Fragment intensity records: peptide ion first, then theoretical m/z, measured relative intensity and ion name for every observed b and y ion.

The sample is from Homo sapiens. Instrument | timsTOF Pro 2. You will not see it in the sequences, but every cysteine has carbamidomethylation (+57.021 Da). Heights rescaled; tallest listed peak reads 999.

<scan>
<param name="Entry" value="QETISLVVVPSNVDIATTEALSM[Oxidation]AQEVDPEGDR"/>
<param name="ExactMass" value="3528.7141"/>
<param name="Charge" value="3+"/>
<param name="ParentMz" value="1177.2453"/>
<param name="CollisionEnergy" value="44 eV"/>
<peakList>
<pt mz="573.263" intensity="640" assignment="y5"/>
<pt mz="672.356" intensity="388" assignment="b6"/>
<pt mz="688.290" intensity="873" assignment="y6"/>
<pt mz="787.358" intensity="87" assignment="y7"/>
<pt mz="870.493" intensity="601" assignment="b8"/>
<pt mz="969.562" intensity="999" assignment="b9"/>
<pt mz="1044.459" intensity="679" assignment="y9"/>
<pt mz="1115.496" intensity="427" assignment="y10"/>
</peakList>
</scan>

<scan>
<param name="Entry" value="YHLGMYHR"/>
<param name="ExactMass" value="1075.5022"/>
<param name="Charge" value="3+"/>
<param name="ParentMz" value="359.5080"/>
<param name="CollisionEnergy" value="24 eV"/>
<peakList>
<pt mz="312.178" intensity="405" assignment="y2"/>
<pt mz="388.697" intensity="77" assignment="y6++"/>
<pt mz="457.227" intensity="689" assignment="y7++"/>
<pt mz="471.235" intensity="413" assignment="b4"/>
<pt mz="475.241" intensity="887" assignment="y3"/>
<pt mz="602.276" intensity="646" assignment="b5"/>
<pt mz="606.282" intensity="474" assignment="y4"/>
<pt mz="663.303" intensity="999" assignment="y5"/>
<pt mz="776.387" intensity="672" assignment="y6"/>
</peakList>
</scan>

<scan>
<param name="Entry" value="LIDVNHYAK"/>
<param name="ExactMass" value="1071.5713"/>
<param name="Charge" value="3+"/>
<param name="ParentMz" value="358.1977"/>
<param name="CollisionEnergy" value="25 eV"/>
<peakList>
<pt mz="381.213" intensity="632" assignment="y3"/>
<pt mz="423.709" intensity="999" assignment="y7++"/>
<pt mz="518.272" intensity="102" assignment="y4"/>
<pt mz="632.315" intensity="856" assignment="y5"/>
<pt mz="731.383" intensity="744" assignment="y6"/>
<pt mz="846.410" intensity="856" assignment="y7"/>
</peakList>
</scan>

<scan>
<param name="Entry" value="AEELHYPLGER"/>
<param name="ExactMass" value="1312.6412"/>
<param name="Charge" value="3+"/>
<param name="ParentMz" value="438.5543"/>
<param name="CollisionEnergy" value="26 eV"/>
<peakList>
<pt mz="361.183" intensity="206" assignment="y3"/>
<pt mz="436.225" intensity="341" assignment="y7++"/>
<pt mz="474.267" intensity="246" assignment="y4"/>
<pt mz="557.288" intensity="135" assignment="y9++"/>
<pt mz="571.320" intensity="999" assignment="y5"/>
<pt mz="580.273" intensity="401" assignment="b5"/>
<pt mz="621.809" intensity="292" assignment="y10++"/>
<pt mz="734.383" intensity="515" assignment="y6"/>
<pt mz="743.336" intensity="137" assignment="b6"/>
<pt mz="871.442" intensity="126" assignment="y7"/>
<pt mz="953.473" intensity="26" assignment="b8"/>
</peakList>
</scan>

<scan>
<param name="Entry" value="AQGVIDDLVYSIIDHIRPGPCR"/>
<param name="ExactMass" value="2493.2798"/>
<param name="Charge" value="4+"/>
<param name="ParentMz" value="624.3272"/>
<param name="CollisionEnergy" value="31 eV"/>
<peakList>
<pt mz="356.193" intensity="836" assignment="b4"/>
<pt mz="610.819" intensity="816" assignment="y10++"/>
<pt mz="699.331" intensity="296" assignment="b7"/>
<pt mz="710.878" intensity="826" assignment="y12++"/>
<pt mz="792.409" intensity="775" assignment="y13++"/>
<pt mz="812.415" intensity="642" assignment="b8"/>
<pt mz="841.943" intensity="775" assignment="y14++"/>
<pt mz="855.462" intensity="92" assignment="y7"/>
<pt mz="955.999" intensity="489" assignment="y16++"/>
<pt mz="1013.512" intensity="999" assignment="y17++"/>
<pt mz="1070.054" intensity="316" assignment="y18++"/>
</peakList>
</scan>

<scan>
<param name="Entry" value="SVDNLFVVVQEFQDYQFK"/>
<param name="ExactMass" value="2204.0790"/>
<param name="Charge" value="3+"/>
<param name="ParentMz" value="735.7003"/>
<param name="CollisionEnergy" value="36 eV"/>
<peakList>
<pt mz="676.330" intensity="349" assignment="b6"/>
<pt mz="700.330" intensity="595" assignment="y5"/>
<pt mz="775.398" intensity="999" assignment="b7"/>
<pt mz="828.389" intensity="539" assignment="y6"/>
<pt mz="975.457" intensity="270" assignment="y7"/>
<pt mz="1230.636" intensity="380" assignment="b11"/>
<pt mz="1232.558" intensity="79" assignment="y9"/>
</peakList>
</scan>

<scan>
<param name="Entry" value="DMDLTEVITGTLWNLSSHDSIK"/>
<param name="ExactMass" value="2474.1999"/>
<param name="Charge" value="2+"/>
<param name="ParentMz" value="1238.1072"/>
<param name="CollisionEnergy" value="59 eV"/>
<peakList>
<pt mz="362.102" intensity="749" assignment="b3"/>
<pt mz="576.233" intensity="901" assignment="b5"/>
<pt mz="599.315" intensity="98" assignment="y5"/>
<pt mz="686.347" intensity="619" assignment="y6"/>
<pt mz="705.276" intensity="999" assignment="b6"/>
<pt mz="804.344" intensity="684" assignment="b7"/>
<pt mz="1018.476" intensity="380" assignment="b9"/>
<pt mz="1186.585" intensity="739" assignment="y10"/>
</peakList>
</scan>

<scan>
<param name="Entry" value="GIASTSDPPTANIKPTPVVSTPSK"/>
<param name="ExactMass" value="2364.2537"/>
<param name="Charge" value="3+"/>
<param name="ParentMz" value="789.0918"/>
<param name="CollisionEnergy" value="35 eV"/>
<peakList>
<pt mz="329.182" intensity="248" assignment="b4"/>
<pt mz="331.198" intensity="276" assignment="y3"/>
<pt mz="430.230" intensity="472" assignment="b5"/>
<pt mz="432.245" intensity="141" assignment="y4"/>
<pt mz="517.262" intensity="264" assignment="b6"/>
<pt mz="519.277" intensity="408" assignment="y5"/>
<pt mz="570.835" intensity="386" assignment="y11++"/>
<pt mz="618.346" intensity="205" assignment="y6"/>
<pt mz="632.289" intensity="469" assignment="b7"/>
<pt mz="770.441" intensity="245" assignment="y15++"/>
<pt mz="814.467" intensity="224" assignment="y8"/>
<pt mz="818.967" intensity="355" assignment="y16++"/>
<pt mz="826.394" intensity="58" assignment="b9"/>
<pt mz="867.493" intensity="999" assignment="y17++"/>
<pt mz="923.999" intensity="156" assignment="b19++"/>
<pt mz="925.007" intensity="260" assignment="y18++"/>
<pt mz="927.442" intensity="113" assignment="b10"/>
<pt mz="968.523" intensity="334" assignment="y19++"/>
<pt mz="998.479" intensity="193" assignment="b11"/>
<pt mz="1012.567" intensity="257" assignment="y10"/>
<pt mz="1019.047" intensity="631" assignment="y20++"/>
<pt mz="1062.563" intensity="882" assignment="y21++"/>
<pt mz="1098.081" intensity="490" assignment="y22++"/>
<pt mz="1140.662" intensity="303" assignment="y11"/>
<pt mz="1225.606" intensity="221" assignment="b13"/>
<pt mz="1353.701" intensity="153" assignment="b14"/>
<pt mz="1367.789" intensity="141" assignment="y13"/>
</peakList>
</scan>